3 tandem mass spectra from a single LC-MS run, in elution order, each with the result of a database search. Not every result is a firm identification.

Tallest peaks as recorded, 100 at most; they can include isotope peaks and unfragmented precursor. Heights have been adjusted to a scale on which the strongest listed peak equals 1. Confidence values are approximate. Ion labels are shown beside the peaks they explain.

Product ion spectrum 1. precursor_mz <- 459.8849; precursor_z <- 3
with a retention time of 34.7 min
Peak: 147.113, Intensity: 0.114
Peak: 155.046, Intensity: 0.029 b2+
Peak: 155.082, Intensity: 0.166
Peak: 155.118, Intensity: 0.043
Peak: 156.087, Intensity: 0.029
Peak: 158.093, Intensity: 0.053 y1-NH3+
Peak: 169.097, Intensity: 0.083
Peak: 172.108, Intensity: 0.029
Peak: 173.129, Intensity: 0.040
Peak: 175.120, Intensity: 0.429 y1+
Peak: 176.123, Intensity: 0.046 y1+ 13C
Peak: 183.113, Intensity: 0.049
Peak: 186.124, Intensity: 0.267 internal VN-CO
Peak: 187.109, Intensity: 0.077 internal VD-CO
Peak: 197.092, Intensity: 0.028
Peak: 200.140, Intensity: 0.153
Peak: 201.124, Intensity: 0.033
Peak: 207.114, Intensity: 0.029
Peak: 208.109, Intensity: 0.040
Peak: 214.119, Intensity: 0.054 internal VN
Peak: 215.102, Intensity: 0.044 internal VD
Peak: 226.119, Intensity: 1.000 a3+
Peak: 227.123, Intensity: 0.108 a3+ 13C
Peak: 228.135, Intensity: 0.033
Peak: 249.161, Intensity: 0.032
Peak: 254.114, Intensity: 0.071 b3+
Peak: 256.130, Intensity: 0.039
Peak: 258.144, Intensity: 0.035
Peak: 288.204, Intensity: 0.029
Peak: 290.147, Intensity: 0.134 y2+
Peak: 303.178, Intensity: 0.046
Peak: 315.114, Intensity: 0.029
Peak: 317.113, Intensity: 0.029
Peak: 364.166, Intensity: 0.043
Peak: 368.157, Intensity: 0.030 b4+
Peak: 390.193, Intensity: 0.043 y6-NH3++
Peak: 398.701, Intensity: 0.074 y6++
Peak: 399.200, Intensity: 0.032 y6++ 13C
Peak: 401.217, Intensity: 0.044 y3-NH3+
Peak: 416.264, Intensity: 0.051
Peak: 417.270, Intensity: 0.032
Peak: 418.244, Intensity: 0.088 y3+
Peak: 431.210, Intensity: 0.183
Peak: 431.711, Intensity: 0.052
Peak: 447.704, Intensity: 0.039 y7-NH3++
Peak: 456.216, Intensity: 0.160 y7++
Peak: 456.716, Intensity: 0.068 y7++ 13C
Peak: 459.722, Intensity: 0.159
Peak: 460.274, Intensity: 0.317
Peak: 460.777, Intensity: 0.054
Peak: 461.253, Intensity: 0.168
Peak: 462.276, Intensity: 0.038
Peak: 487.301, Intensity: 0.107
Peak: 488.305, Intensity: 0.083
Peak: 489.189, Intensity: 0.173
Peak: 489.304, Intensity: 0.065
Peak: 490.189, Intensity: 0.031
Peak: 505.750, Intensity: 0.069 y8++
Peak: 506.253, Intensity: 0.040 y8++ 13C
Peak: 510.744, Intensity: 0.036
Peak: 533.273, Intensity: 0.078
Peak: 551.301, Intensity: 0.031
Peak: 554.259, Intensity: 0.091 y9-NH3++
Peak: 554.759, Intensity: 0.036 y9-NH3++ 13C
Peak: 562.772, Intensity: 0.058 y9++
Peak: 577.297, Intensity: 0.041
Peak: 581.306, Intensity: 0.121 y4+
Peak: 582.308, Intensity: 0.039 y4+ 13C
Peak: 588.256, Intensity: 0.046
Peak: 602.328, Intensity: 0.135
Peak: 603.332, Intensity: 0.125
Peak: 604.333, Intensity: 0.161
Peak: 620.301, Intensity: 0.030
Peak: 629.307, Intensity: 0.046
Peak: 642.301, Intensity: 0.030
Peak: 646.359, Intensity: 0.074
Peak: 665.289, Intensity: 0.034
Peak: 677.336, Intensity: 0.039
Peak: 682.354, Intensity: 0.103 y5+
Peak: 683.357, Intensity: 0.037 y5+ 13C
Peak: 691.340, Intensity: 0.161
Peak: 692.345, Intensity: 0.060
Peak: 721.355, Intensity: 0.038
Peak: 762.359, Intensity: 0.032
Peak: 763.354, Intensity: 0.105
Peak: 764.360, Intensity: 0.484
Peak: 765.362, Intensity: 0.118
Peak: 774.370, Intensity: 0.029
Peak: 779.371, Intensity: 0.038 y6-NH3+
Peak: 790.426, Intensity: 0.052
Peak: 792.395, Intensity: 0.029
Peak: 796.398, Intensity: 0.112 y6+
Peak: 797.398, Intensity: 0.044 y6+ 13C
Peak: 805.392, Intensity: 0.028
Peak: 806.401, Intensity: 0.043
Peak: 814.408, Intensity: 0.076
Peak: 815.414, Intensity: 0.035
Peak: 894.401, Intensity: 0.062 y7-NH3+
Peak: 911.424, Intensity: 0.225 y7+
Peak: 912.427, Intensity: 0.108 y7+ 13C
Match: D[Dehydrated]GVNVDNTYKDR
Match confidence: 0.85
Also possible: something unlisted [0.15]

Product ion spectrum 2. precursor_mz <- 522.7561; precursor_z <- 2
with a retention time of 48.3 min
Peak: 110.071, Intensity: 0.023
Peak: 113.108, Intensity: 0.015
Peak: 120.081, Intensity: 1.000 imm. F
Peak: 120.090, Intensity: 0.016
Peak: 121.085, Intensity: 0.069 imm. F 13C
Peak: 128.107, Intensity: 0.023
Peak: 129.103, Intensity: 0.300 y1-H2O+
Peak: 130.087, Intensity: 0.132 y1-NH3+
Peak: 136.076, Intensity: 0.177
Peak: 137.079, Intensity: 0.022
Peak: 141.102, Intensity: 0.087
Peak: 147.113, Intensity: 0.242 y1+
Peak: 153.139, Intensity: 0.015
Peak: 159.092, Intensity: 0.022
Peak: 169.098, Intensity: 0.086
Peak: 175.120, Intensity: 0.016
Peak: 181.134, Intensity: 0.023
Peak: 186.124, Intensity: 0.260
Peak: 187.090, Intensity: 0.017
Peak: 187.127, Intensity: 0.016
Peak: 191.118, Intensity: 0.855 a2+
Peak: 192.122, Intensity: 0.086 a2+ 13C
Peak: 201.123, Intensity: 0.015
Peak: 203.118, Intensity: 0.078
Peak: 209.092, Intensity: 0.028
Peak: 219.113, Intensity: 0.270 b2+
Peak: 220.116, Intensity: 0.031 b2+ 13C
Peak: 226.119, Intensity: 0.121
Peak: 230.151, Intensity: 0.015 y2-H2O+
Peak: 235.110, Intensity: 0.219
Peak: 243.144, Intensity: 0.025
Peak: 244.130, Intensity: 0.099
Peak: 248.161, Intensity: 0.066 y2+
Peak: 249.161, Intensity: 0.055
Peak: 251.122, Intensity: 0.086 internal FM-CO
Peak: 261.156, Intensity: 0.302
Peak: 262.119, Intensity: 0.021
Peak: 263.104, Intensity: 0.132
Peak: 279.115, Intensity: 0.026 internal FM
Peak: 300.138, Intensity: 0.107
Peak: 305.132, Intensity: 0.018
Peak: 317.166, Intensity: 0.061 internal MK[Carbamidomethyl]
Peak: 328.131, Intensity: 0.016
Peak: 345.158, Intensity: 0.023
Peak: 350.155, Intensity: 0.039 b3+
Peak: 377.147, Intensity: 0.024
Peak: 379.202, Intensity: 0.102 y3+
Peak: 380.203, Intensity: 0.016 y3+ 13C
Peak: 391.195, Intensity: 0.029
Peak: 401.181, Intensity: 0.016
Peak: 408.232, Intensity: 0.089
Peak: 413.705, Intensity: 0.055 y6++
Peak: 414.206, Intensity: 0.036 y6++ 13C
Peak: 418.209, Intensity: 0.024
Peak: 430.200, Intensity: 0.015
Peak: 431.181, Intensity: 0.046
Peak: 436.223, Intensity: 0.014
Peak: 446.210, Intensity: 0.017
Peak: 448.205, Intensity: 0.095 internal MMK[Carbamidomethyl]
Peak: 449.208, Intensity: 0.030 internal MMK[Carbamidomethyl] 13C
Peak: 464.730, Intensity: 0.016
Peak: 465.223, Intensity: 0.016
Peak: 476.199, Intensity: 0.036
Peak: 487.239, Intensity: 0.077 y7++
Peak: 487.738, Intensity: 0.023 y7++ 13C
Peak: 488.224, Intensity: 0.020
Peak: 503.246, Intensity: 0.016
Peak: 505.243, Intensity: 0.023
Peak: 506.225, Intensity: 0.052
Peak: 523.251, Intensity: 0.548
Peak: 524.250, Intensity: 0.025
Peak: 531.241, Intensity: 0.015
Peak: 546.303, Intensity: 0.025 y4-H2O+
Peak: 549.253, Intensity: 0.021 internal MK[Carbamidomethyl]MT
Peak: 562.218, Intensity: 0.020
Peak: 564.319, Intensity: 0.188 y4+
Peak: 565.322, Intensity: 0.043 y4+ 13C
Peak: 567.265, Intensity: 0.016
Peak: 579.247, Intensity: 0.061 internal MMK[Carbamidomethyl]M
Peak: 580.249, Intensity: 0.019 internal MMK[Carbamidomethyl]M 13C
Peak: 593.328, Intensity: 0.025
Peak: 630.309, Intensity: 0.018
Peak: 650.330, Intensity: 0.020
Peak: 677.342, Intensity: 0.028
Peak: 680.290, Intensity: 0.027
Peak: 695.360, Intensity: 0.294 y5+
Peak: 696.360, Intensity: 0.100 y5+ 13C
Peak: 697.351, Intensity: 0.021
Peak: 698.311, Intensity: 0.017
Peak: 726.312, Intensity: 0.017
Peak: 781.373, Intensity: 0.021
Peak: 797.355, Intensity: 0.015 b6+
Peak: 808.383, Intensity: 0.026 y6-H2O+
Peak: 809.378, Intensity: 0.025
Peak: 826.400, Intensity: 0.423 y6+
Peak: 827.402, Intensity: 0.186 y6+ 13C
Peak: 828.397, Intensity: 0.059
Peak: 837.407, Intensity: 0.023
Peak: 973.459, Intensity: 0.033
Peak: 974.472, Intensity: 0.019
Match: AFMMK[Carbamidomethyl]MTK
Match confidence: 0.75
Also possible: something unlisted [0.25]

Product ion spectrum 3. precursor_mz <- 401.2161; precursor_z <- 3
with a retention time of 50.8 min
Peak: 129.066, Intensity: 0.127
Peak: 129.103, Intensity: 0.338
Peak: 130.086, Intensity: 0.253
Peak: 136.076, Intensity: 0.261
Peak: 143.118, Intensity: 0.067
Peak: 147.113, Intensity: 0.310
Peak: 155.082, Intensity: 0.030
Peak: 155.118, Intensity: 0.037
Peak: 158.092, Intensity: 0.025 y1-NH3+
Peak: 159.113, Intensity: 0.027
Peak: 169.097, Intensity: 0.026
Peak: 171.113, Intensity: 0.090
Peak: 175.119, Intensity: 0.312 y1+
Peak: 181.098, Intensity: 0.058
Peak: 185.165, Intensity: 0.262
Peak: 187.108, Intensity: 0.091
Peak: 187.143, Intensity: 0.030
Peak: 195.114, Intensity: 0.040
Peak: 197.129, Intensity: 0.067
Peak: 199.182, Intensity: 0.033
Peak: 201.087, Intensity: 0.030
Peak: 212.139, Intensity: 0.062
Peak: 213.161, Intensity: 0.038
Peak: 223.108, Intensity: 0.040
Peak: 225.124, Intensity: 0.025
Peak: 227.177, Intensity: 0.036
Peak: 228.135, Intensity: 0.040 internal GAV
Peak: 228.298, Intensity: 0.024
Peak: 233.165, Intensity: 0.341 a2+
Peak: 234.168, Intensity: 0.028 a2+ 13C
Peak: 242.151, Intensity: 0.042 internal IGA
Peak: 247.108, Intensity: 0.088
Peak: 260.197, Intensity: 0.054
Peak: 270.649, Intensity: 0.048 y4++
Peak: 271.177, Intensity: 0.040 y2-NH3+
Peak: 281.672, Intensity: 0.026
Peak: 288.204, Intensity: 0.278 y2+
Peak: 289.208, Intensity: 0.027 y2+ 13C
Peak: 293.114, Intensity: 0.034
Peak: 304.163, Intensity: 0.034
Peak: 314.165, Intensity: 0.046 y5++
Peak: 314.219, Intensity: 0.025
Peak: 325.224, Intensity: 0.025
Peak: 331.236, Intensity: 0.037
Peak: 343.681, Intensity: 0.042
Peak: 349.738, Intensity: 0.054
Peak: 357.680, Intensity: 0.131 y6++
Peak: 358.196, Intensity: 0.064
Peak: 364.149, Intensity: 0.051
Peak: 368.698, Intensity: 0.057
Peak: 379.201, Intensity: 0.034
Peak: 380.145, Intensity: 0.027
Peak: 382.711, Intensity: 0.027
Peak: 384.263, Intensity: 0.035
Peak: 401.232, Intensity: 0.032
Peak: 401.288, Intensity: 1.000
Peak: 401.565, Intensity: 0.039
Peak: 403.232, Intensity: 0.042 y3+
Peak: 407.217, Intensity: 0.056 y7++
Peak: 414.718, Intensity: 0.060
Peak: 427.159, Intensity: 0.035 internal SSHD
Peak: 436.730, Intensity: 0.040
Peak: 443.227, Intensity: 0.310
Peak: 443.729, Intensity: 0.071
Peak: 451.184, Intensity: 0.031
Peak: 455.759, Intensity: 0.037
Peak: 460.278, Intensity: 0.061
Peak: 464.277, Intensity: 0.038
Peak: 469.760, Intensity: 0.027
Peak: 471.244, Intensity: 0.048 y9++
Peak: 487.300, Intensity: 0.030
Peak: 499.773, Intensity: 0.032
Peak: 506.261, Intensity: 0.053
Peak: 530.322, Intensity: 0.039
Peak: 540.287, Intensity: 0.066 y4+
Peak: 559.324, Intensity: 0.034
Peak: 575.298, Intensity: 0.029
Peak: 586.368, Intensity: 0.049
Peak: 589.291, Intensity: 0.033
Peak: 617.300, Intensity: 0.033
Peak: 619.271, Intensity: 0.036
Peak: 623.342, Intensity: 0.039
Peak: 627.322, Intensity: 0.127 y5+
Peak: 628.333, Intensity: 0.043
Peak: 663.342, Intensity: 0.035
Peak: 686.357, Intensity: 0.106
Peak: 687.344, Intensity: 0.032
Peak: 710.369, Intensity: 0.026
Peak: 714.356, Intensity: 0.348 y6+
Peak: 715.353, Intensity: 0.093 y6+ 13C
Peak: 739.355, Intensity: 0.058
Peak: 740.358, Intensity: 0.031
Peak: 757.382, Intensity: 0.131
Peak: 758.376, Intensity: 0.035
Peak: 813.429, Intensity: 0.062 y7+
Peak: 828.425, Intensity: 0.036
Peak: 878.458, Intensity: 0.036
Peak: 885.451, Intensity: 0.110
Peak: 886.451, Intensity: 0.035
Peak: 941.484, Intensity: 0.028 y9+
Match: FIGAVSSHDLR
Match confidence: 0.75
Also possible: something unlisted [0.25]

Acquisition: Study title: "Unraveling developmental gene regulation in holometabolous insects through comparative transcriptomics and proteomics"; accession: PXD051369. The sample material stems from Bombyx mori. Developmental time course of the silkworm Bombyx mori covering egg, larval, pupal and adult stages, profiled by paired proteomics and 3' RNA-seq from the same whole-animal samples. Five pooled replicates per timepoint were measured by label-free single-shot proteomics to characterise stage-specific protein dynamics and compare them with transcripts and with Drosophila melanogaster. Conditions of this sample: material: whole animal; time: pupa, day 3 post-pupation; stage: pupa. Proteolysis was carried out with trypsin. Spectra from Orbitrap Exploris 480, fragmentation method HCD.